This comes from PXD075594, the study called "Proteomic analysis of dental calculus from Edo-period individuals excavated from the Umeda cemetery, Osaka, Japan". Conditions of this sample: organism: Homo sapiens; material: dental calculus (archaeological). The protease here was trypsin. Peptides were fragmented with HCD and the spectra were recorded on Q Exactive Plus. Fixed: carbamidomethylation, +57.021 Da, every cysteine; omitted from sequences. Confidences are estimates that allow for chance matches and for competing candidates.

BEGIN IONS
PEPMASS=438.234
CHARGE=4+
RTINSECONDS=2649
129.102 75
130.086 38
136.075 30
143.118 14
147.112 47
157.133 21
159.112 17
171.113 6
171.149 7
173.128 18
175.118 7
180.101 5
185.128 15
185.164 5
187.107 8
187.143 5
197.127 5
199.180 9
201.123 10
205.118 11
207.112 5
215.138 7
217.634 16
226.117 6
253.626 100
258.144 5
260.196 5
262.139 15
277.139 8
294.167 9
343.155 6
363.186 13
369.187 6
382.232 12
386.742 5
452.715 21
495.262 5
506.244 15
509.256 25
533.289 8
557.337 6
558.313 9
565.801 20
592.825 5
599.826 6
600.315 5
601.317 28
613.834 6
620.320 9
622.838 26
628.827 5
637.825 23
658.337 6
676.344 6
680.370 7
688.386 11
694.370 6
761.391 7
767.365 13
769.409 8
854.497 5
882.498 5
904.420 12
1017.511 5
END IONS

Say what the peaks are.
b4^2 at 253.626 | y1-H2O at 129.102 | y1 at 147.112 | y1-NH3 at 130.086 | y11^2 at 622.838 | b8^2 at 509.256 | b11^2 at 637.825 | b9^2 at 565.801 | int(LS-CO) at 173.128 | y2 at 262.139 | b4 at 506.244 | int(GL-CO) at 143.118 | y3 at 363.186 | int(LS) at 201.123 | y6 at 620.320 | b2 at 294.167 | b2-NH3 at 277.139 | b3-H2O^2 at 187.107 | y5 at 533.289 | int(LT) at 215.138 | int(GL) at 171.113 | b12^2 at 694.370 | y11-H2O^2 at 613.834 | int(RPD) at 369.187 | int(LT-CO) at 187.143 | b11-H2O^2 at 628.827 | b10-H2O^2 at 600.315 | int(LT-H2O) at 197.127 | y5-H2O^2 at 258.144 | b8 at 1017.511

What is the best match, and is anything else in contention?
HRPDHRAFLSGLTDK
Reliability: confident, 99%

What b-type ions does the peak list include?
b2, b4, b8, b9, b11 and b12.

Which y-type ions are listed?
y1, y2, y3, y5, y6 and y11.

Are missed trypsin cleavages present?
1 found, after R6.